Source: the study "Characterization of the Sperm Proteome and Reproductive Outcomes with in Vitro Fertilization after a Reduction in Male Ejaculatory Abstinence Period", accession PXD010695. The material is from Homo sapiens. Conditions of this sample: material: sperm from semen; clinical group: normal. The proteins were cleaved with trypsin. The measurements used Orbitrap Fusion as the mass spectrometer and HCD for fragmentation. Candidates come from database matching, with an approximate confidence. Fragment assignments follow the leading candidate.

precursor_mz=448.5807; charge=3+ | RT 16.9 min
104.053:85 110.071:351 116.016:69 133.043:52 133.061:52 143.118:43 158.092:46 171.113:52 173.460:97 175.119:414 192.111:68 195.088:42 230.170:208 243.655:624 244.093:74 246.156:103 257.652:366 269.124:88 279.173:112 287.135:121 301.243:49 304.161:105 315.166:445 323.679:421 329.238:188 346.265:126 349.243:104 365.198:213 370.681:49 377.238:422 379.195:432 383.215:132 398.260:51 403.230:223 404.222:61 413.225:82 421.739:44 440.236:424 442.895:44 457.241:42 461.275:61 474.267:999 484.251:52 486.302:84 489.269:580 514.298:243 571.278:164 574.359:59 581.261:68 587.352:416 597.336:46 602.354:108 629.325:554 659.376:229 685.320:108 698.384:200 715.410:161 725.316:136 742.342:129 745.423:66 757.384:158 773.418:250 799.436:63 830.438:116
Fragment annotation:
m/z 175.12: y1 +R
m/z 304.16: y2 +E
m/z 403.23: y3 +V
m/z 474.27: y4 +A
m/z 587.35: y5 +I
m/z 715.41: y6 +Q
m/z 830.44: y7 +D
m/z 484.25: y8^2 +H
m/z 377.24: b1 +[+229.1629]-F
m/z 514.30: b2 +H
m/z 257.65: b2^2
m/z 629.33: b3 +D
m/z 315.17: b3^2
m/z 757.38: b4 +Q
m/z 379.20: b4^2
m/z 158.09: y1-17
m/z 287.14: y2-17
m/z 457.24: y4-17
m/z 698.38: y6-17
m/z 370.68: b4-17^2
m/z 349.24: a1
m/z 486.30: a2
m/z 143.12: internal-AV-28
m/z 171.11: internal-AV
m/z 244.09: internal-DQ
m/z 110.07: Imm-H
m/z 230.17: cleaved tag
Candidate peptides:
1. [+229.1629]-FHDQIAVER | 99%
Precursor mass error: +0.5 ppm
Share of listed intensity explained: 55%
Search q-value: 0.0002
Protein: Sperm flagellar protein 2 (SPEF2, Q9C093)
Location: 409-417
Taxon: Homo sapiens
Neutral mass: 1342.720 Da
Order not shown by the fragments: none
Likely co-fragmented peptide: [+229.1629]-VC[+57.0215]LGNMGHAR [z=3] - y2 246.16, y3 383.22, y4 440.24, b2 489.27, y5 571.28, b3 602.35, b4 659.38, y6 685.32, y7 742.34, b5 773.42